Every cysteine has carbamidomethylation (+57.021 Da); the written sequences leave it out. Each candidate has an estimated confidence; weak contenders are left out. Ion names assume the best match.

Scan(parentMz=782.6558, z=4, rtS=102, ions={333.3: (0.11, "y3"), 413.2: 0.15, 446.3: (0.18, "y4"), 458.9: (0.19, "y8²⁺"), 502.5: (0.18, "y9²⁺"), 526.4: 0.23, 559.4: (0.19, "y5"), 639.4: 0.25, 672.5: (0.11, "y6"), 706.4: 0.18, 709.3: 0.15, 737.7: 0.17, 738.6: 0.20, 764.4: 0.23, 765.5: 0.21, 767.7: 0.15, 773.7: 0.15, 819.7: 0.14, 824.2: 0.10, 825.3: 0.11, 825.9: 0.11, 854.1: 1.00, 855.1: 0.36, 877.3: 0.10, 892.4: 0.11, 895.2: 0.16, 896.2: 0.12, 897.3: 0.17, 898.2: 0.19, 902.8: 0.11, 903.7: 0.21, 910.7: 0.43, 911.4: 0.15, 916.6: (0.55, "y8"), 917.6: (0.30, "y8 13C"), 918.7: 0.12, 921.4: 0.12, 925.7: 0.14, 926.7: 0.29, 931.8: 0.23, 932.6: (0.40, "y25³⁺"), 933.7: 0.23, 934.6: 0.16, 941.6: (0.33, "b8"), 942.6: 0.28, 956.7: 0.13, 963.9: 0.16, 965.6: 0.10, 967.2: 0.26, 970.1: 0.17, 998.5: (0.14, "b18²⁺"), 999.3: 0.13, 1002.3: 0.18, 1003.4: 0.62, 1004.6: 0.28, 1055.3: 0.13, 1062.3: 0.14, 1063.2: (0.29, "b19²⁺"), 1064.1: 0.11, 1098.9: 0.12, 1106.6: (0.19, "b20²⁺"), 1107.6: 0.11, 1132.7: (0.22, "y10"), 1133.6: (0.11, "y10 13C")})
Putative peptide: GYLSPYFINKP[+15.9949]ETGAVELESPFILLADK
Confidence in the match: 0.50
Not ruled out: GYLSP[+15.9949]YFINKPETGAVELESPFILLADK (prob. 0.20)
Precursor neutral mass: 3126.594 Da

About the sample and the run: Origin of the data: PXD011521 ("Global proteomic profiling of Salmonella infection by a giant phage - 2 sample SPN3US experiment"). The peptides result from digestion with trypsin. Spectra were acquired on LTQ Orbitrap Velos. Low-resolution MS/MS; allow 0.5 m/z on fragment masses.